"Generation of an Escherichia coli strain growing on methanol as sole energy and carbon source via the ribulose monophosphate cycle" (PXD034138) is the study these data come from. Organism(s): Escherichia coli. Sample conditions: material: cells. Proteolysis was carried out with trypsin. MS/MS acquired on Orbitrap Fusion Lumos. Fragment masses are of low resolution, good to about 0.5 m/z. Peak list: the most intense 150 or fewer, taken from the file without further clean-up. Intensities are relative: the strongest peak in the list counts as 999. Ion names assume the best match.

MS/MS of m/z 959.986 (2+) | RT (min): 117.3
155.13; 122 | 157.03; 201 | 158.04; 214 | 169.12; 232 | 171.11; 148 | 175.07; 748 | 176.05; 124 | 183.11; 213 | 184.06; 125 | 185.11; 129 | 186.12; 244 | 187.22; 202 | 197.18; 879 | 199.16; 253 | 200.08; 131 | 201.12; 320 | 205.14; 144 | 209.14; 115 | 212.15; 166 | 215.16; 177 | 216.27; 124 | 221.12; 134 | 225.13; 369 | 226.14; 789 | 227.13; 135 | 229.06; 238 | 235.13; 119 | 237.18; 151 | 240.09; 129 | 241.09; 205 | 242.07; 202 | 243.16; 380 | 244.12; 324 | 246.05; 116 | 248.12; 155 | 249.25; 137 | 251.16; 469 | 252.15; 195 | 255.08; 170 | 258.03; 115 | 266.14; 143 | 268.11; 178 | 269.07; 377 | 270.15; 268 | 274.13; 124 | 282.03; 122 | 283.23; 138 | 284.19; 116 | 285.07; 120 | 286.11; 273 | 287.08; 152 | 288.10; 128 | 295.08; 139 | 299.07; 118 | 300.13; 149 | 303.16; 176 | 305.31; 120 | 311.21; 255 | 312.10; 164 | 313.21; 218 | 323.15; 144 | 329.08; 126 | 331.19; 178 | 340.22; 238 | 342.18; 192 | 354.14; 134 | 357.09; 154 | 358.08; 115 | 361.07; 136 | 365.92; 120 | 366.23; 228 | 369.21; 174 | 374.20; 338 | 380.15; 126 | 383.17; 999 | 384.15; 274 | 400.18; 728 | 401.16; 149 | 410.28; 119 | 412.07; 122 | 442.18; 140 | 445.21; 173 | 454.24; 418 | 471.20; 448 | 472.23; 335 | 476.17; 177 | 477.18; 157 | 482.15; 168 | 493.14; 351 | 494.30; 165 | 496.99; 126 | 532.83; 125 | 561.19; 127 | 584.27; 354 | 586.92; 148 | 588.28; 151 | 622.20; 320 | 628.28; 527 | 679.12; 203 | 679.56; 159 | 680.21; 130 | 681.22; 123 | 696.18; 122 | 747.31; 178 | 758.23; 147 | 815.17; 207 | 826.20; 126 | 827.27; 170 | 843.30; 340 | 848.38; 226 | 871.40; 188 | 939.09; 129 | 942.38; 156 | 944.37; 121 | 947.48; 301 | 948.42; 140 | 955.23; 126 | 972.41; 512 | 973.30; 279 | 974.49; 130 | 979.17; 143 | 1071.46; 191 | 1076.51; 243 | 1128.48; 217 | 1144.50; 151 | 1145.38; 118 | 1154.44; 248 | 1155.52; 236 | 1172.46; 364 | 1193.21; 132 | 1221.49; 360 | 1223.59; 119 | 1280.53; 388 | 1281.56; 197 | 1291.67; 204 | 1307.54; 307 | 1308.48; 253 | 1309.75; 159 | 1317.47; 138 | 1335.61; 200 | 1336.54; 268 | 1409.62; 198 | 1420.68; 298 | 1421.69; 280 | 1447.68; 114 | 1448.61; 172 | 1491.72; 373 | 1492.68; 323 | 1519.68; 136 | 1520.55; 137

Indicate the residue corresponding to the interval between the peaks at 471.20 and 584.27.
The gap comes to 113.07. The residue that fits is leucine or isoleucine (L/I), residue mass 113.08.

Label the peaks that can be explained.
157.03 (y1-18); 158.04 (y1-17); 175.07 (y1); 197.18 (a2); 225.13 (b2); 285.07 (y2-18); 286.11 (y2-17); 303.16 (y2); 354.14 (b3); 383.17 (y3-17); 384.15 (y3-17 13C); 400.18 (y3); 401.16 (y3 13C); 471.20 (y4); 493.14 (b4-17); 584.27 (y5); 622.20 (b5-17); 696.18 (b6); 747.31 (y6); 843.30 (b7); 848.38 (y7); 947.48 (y8); 948.42 (y8 13C); 972.41 (b8); 973.30 (b8 13C); 1071.46 (b9); 1076.51 (y9); 1154.44 (b10-18); 1172.46 (b10); 1223.59 (y10); 1280.53 (y11); 1281.56 (y11 13C); 1335.61 (b11); 1409.62 (y12); 1448.61 (b12); 1519.68 (b13); 1520.55 (b13 13C)

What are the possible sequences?
[-17.0265]-QLEREGFEVTYLAPQR, probability 0.99

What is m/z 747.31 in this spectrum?
The ion y6 accounts for m/z 747.31: the last 6 residues (YLAPQR), charge 1+.

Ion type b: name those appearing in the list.
b2, b3, b6, b7, b8, b9, b10, b11, b12 and b13.

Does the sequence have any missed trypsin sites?
1 missed: after R4.

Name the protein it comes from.
Cysteine desulfurase IscS (iscS, P0A6B9), residues 113 to 128.